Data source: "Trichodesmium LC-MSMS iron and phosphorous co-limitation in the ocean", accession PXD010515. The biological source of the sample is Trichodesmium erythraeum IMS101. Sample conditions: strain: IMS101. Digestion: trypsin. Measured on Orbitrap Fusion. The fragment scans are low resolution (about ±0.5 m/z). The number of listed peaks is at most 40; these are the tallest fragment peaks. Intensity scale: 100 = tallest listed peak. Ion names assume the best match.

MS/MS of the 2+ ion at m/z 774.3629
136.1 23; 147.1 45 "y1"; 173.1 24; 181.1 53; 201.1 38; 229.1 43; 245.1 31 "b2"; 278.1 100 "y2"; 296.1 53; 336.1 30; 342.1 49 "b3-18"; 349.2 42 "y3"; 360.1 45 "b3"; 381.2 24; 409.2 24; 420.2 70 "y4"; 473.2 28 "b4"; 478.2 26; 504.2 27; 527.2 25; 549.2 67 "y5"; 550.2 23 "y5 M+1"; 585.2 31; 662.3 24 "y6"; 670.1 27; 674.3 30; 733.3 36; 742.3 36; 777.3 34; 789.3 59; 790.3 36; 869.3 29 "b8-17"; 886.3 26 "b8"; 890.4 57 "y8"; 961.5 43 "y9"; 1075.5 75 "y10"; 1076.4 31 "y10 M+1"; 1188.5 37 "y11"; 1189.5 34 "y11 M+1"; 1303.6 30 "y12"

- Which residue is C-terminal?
  It is lysine (K).

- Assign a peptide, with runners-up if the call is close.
  M(+15.99)PDLNANNIEAAMK, very high, 99%

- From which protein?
  Large ribosomal subunit protein uL11 (rplK, Q119S6), residues 113 to 126.